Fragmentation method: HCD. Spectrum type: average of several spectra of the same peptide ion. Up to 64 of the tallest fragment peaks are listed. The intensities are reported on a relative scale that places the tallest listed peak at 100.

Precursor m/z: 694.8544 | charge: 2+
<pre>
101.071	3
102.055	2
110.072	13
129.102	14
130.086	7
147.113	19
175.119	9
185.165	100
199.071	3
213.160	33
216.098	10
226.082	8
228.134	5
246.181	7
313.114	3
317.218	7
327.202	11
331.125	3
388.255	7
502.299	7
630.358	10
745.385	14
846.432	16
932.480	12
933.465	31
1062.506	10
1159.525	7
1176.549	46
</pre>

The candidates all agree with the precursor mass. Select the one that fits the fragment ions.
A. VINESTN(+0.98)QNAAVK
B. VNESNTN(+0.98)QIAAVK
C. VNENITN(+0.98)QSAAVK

A; VINESTN(+0.98)QNAAVK. b and y ions matched in the spectrum: 13 for A, 4 for B and 5 for C.

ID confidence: very strong, 98%
Interpreted peaks: 101.07 (imm. Q); 102.06 (imm. E); 129.10 (y1-H2O+); 130.09 (y1-NH3+); 147.11 (y1+); 185.17 (a2+); 213.16 (b2+); 228.13 (internal IN); 246.18 (y2+); 313.11 (internal NES-H2O); 317.22 (y3+); 327.20 (b3+); 331.13 (internal NES); 388.26 (y4+); 502.30 (y5+); 630.36 (y6+); 745.39 (y7+); 846.43 (y8+); 933.47 (y9+); 1062.51 (y10+); 1159.53 (y11-NH3+); 1176.55 (y11+)